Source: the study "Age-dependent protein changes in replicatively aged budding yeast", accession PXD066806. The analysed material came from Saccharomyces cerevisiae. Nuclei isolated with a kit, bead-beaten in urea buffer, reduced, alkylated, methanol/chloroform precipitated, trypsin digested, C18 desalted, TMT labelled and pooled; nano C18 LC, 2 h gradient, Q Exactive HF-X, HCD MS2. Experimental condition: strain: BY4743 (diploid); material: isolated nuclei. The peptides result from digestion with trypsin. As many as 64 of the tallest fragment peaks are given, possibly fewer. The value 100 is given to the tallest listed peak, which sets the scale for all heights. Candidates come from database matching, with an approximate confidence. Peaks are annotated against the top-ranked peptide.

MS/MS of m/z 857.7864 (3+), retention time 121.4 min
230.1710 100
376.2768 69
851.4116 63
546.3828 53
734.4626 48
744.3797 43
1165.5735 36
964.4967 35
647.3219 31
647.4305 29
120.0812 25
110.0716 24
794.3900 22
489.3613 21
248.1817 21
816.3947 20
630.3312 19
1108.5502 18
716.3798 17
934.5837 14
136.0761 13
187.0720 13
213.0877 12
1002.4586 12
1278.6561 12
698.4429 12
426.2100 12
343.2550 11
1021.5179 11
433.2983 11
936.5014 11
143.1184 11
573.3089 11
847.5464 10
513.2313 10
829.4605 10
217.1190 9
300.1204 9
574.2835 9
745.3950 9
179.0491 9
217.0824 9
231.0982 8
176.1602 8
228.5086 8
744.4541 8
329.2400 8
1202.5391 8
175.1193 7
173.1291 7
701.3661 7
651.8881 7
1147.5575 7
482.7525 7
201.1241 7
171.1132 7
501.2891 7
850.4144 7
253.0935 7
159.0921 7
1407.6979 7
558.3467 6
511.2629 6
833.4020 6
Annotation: 376.2768 -> y1+, 489.3613 -> y2+, 546.3828 -> y3+, 647.4305 -> y4+, 734.4626 -> y5+, 847.5464 -> y6+, 934.5837 -> y7+, 647.3219 -> b4+, 794.3900 -> b5+, 851.4116 -> b6+, 964.4967 -> b7+, 1021.5179 -> b8+, 1108.5502 -> b9+, 1165.5735 -> b10+, 1278.6561 -> b11+, 1407.6979 -> b12+, 833.4020 -> b6-H2O+, 1147.5575 -> b10-H2O+, 936.5014 -> a7+, 143.1184 -> int GL-CO, 171.1132 -> int GL, 173.1291 -> int SL-CO, 201.1241 -> int SL, 213.0877 -> int ET-H2O, 217.0824 -> int SE, 231.0982 -> int ET, 120.0812 -> F immonium, 230.1710 -> whole tag
Likeliest peptide: (+229.16)-NSSEFGLGSGIETESLSTGLK(+229.16) (99%)
Mods: a TMT 6/10/11-plex tag on the N-terminus and a TMT 6/10/11-plex tag on K21; Calculated mass: 2570.3481 Da; Error: -4.2 ppm; Explained intensity: 62%; Bond coverage: 16 of 20; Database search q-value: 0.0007; From protein: Magnesium-activated aldehyde dehydrogenase, cytosolic (ALD6, P54115); Residues: 426-446; Taxon: Saccharomyces cerevisiae; Observed mass: 2570.337 Da